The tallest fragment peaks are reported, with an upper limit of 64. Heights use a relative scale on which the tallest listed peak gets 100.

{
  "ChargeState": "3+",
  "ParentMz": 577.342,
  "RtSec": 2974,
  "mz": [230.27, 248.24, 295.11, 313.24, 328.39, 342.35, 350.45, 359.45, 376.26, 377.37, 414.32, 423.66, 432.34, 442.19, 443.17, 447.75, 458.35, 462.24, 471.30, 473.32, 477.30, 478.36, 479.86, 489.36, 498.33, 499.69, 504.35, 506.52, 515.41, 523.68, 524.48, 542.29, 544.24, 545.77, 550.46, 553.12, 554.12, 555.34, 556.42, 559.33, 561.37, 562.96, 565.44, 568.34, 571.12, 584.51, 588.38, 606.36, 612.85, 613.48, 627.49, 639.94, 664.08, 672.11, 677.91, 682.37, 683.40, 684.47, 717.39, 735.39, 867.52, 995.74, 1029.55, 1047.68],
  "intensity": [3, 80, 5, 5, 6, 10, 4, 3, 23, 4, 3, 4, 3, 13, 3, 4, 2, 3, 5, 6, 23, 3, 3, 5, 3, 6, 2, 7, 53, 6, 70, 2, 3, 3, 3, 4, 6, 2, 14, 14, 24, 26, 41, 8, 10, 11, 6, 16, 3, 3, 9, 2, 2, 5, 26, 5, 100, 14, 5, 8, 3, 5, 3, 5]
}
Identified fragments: 376.26 y1, 477.30 y2, 606.36 y3, 735.39 y4, 432.34 y5(2+), 1047.68 y7, 524.48 y7(2+), 471.30 b2, 584.51 b3, 683.40 b4, 342.35 b4(2+), 867.52 b6, 995.74 b7, 498.33 b7(2+), 562.96 b8(2+), 627.49 b9(2+), 677.91 b10(2+), 588.38 y3-18, 717.39 y4-18, 1029.55 y7-18, 515.41 y7-18(2+), 556.42 a3, 377.37 y1 iso1, 478.36 y2 iso1, 684.47 b4 iso1
Candidate sequences: {"(tmt)-AK(ac)LVPSQEETK(tmt)": "99%"}
Chemical formula: C71[13C]8H134N16[15N]2O24; Calculated mass: 1729.0027 Da; Intensity explained: 59%; Bond coverage: 8 of 10; Protein: Nuclear autoantigenic sperm protein (NASP, P49321); Position in protein: 416-426; Protein's organism: Homo sapiens

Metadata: Source species: Homo sapiens. Proteins were subjected to digestion with trypsin. The peptide ions were fragmented by CID; the mass spectrometer was Orbitrap Fusion. Fragments were measured at unit resolution, so match them within 0.5 m/z.